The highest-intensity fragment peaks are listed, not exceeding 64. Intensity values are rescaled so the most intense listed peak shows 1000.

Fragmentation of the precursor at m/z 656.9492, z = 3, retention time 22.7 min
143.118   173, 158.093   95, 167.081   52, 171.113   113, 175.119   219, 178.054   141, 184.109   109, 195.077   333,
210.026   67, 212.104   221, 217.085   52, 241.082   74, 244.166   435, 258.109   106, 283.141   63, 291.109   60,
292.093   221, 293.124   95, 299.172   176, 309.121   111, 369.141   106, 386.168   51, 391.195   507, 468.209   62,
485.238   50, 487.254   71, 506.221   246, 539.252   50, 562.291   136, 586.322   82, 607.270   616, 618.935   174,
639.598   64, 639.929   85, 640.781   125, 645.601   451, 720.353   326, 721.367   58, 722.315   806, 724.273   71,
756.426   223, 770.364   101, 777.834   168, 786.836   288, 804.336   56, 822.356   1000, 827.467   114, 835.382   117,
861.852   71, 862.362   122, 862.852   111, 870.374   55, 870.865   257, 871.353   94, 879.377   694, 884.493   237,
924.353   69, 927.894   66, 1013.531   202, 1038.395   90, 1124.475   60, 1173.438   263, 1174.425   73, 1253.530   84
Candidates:
#1 NPNAEYREC(+57.02)DITDSER: very high, 99%
Theoretical neutral mass: 1967.8279 Da
Mass error: -1.1 ppm
Protein match: Sterol-4-alpha-carboxylate 3-dehydrogenase ERG26, decarboxylating (FUG_LOCUS257675, A0A4U9EP75)
Protein positions: 95-110
Taxon: Gibberella zeae
Observed mass: 1967.826 Da
Order not shown by the fragments: R7-C9, S14-E15
Ion assignments:
143.118   173 <none>, 158.093   95 <y1-NH3>, 167.081   52 <none>, 171.113   113 <none>, 175.119   219 <y1>, 178.054   141 <none>, 184.109   109 <a2>, 195.077   333 <b2-NH3>,
210.026   67 <none>, 212.104   221 <b2>, 217.085   52 <none>, 241.082   74 <none>, 244.166   435 <none>, 258.109   106 <none>, 283.141   63 <PNA internal>, 291.109   60 <none>,
292.093   221 <none>, 293.124   95 <none>, 299.172   176 <none>, 309.121   111 <b3-NH3>, 369.141   106 <none>, 386.168   51 <none>, 391.195   507 <y3>, 468.209   62 <none>,
485.238   50 <none>, 487.254   71 <none>, 506.221   246 <y4>, 539.252   50 <none>, 562.291   136 <none>, 586.322   82 <none>, 607.270   616 <y5>, 618.935   174 <y15 3+>,
639.598   64 <none>, 639.929   85 <none>, 640.781   125 <y10 2+>, 645.601   451 <none>, 720.353   326 <y6>, 721.367   58 <none>, 722.315   806 <y11 2+>, 724.273   71 <none>,
756.426   223 <none>, 770.364   101 <none>, 777.834   168 <y12-H2O 2+>, 786.836   288 <y12 2+>, 804.336   56 <none>, 822.356   1000 <y13 2+>, 827.467   114 <none>, 835.382   117 <y7>,
861.852   71 <none>, 862.362   122 <none>, 862.852   111 <none>, 870.374   55 <y14-H2O 2+>, 870.865   257 <y14-NH3 2+>, 871.353   94 <none>, 879.377   694 <y14 2+>, 884.493   237 <none>,
924.353   69 <none>, 927.894   66 <y15 2+>, 1013.531   202 <none>, 1038.395   90 <none>, 1124.475   60 <none>, 1173.438   263 <none>, 1174.425   73 <none>, 1253.530   84 <none>
Another precursor seems to contribute: AVQEGAVAVQDPK/2 at m/z 656.35, with b2 171.113, y2 244.166, b3 299.172, b5 485.238, y4 487.254, y5 586.322, y7 756.426, y8 827.467, y10 1013.531

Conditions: The sample was sourced from Fusarium graminearum. Recorded for this sample: extract: stress granule-enriched fraction. enzyme=trypsin. Instrument used: Q Exactive.